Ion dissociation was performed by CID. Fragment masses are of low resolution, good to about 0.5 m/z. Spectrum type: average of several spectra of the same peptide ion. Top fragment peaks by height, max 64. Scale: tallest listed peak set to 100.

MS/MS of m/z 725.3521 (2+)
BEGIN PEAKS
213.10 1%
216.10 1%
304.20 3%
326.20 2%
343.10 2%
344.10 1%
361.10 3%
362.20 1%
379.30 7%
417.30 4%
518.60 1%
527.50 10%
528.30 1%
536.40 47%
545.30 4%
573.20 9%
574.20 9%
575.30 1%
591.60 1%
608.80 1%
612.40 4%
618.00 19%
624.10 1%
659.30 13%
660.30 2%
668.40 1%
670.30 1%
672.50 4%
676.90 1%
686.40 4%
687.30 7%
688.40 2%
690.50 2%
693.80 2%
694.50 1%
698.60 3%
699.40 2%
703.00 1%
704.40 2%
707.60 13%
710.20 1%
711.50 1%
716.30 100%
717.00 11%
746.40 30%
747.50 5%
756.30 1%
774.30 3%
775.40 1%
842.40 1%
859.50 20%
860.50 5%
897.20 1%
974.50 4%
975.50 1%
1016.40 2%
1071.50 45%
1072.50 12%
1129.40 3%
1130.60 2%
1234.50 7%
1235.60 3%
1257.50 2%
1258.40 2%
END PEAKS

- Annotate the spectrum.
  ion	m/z
y2 +ER	304.20
y3 +L	417.30
y4 +Q	545.30
y5 +N	659.30
y6 +S	746.40
y7 +L	859.50
y8 +D	974.50
y9 +P	1071.50
y9(2+)	536.40
y10 +Y	1234.50
y10(2+)	618.00
b3 +QSY	379.30
b6 +PDL	704.40
y9-H2O(2+)	527.50
b3-H2O	361.10
b5-H2O	573.20
b6-H2O	686.40
b6-NH3	687.30
b7-NH3	774.30
b9-NH3	1016.40
b10-NH3	1129.40
prec-H2O(2+)	716.30
y5 isotope	660.30
b6-NH3 isotope	688.40
y6 isotope	747.50
b7-NH3 isotope	775.40
y7 isotope	860.50
y8 isotope	975.50
y9 isotope	1072.50
b10-NH3 isotope	1130.60
y10 isotope	1235.60

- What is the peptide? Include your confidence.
  QSYPDLSNQLER
Confidence in the match: firm

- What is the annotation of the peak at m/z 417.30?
  It is y3 at m/z 417.30: the last 3 residues (LER), charge 1+.

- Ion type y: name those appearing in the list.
  y2, y3, y4, y5, y6, y7, y8, y9 and y10.

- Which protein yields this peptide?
  Probable transketolase (SPBC2G5.05, Q9URM2), residues 325 to 336.